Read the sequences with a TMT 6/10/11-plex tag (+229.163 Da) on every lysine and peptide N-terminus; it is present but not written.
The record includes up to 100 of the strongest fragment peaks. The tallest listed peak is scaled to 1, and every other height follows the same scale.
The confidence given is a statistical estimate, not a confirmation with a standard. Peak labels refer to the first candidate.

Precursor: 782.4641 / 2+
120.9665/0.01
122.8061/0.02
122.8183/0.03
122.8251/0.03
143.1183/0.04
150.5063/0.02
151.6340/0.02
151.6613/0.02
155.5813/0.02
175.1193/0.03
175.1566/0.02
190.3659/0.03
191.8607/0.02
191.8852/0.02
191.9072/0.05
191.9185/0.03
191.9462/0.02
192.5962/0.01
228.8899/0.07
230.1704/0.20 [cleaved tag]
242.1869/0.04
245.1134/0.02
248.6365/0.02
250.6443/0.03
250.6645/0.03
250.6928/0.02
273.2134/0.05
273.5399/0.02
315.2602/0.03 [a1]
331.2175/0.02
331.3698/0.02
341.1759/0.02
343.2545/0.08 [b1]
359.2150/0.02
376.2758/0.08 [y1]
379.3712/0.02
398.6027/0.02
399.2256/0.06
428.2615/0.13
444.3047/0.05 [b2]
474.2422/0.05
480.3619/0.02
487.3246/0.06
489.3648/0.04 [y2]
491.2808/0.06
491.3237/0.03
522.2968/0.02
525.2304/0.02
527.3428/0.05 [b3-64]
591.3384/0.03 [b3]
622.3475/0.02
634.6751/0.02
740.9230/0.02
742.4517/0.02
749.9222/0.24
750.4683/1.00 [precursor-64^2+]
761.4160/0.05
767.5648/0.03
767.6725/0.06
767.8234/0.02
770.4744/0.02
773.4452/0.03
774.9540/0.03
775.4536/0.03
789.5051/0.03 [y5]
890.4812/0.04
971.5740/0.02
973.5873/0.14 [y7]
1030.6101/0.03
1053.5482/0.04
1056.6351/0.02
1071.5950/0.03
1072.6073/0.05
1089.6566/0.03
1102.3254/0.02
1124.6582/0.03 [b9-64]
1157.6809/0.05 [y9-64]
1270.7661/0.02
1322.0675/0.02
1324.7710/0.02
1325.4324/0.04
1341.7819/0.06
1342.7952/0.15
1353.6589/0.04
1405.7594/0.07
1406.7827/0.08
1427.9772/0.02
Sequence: LTM[+15.9949]PSSNVLK (fairly confident, 90%)
Share of listed intensity explained: 40% | Cleavages seen: 6 of 9 | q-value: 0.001 | Precursor neutral mass: 1562.914 Da

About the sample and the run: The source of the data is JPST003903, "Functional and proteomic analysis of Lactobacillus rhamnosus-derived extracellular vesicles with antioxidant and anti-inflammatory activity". The material is from Lacticaseibacillus rhamnosus. The sample: strain: BS-Pro-8 (KCTC 15876BP); material: bacterial vesicles (extracellular vesicles and cell-derived vesicles, pooled); method: TMT 6-plex, nano-LC C18, Orbitrap Exploris 480; tmt channels: extracellular vesicles and cell-derived vesicles. Protease for the digest: trypsin. For these spectra the fragmentation method was HCD.